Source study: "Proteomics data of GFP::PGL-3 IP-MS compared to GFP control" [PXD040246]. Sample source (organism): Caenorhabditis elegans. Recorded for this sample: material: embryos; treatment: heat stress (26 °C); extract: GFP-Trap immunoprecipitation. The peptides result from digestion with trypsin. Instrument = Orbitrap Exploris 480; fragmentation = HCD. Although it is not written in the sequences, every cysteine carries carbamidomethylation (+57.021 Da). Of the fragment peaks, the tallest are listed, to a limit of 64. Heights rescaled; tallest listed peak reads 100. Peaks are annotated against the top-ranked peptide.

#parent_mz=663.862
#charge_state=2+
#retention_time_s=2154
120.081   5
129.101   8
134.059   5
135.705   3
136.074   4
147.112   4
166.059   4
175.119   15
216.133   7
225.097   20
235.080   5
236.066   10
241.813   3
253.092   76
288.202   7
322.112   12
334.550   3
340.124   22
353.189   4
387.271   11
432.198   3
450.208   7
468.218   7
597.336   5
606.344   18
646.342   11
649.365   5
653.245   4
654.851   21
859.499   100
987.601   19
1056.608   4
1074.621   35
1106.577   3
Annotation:
120.08  imm(F)
175.12  y1+
216.13  int(SK)
225.10  a2+
235.08  b2-H2O+
253.09  b2+
288.20  y2+
322.11  b3-H2O+
340.12  b3+
353.19  int(HSK)
387.27  y3+
450.21  b4-H2O+
468.22  b4+
597.34  y10-H2O++
606.34  y10++
649.37  y5+
654.85  precursor-H2O++
859.50  y7+
987.60  y8+
1056.61  y9-H2O+
1074.62  y9+
Likeliest peptide: DHSKPLFDVIR
Assignment confidence: firm, 99%
Other possibilities: -
PTMs: none
From protein: Eukaryotic translation initiation factor 4E-1 (ife-1, O45551)
Residues: 168-178
Organism: Caenorhabditis elegans
Measured neutral mass: 1325.709 Da